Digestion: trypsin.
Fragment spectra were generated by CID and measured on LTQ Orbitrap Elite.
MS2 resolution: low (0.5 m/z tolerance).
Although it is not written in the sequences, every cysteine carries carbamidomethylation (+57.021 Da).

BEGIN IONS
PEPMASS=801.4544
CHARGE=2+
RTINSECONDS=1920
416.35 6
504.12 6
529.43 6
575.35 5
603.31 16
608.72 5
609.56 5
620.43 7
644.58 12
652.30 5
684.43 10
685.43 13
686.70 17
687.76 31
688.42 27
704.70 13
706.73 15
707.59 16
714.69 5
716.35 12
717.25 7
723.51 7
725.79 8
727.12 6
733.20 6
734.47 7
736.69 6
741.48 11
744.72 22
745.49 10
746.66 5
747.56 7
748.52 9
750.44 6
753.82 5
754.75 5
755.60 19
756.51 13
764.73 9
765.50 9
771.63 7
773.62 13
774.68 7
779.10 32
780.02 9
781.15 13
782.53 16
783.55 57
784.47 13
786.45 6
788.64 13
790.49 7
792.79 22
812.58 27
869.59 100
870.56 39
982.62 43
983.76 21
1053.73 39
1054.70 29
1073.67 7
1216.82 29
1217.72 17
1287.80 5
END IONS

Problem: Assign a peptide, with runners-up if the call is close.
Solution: INSAYALGGPELLRK
Probability correct: 99%

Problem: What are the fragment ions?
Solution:
416.35 y3
529.43 y4
755.60 y6
812.58 y7
869.59 y8
982.62 y9
1053.73 y10
1216.82 y11
1287.80 y12
644.58 y12^2+
687.76 y13^2+
620.43 b6
790.49 b8
1073.67 b11
603.31 b6-NH3
716.35 b7-NH3
792.79 precursor-H2O^2+
717.25 b7-NH3 13C
870.56 y8 13C
983.76 y9 13C
1054.70 y10 13C
1217.72 y11 13C

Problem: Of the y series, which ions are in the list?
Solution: y3, y4, y6, y7, y8, y9, y10, y11, y12 and y13.

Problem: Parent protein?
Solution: Regulatory protein MsrR (msrR, Q99Q02), residues 136 to 150.

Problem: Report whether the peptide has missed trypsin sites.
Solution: n = 1; after R14.